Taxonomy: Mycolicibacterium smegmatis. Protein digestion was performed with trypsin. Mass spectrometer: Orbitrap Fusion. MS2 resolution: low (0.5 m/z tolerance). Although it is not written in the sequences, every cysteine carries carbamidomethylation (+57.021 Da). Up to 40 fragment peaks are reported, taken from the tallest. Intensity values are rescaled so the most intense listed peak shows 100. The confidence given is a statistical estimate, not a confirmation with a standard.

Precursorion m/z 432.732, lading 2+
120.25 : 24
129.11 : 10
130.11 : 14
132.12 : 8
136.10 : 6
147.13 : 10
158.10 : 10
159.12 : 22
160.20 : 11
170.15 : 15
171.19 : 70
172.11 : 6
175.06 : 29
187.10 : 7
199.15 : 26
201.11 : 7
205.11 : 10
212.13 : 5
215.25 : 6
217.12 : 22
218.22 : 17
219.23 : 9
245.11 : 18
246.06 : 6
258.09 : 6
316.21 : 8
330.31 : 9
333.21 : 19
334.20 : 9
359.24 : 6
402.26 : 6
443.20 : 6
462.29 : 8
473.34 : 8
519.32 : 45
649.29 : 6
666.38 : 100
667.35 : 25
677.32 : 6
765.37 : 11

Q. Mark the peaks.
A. {"y1+": 175.06, "y3+": 333.21, "y4+": 462.29, "y5+": 519.32, "y6+": 666.38, "y7+": 765.37, "b2+": 199.15, "y1-NH3+": 158.10, "y2-NH3+": 245.11, "y3-NH3+": 316.21, "y6-NH3+": 649.29, "a2+": 171.19, "y6+ isotope": 667.35}

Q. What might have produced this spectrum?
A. VVFGEASR, 0.99

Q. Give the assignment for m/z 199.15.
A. m/z 199.15 represents b2+, namely the first 2 residues (VV), charge 1+.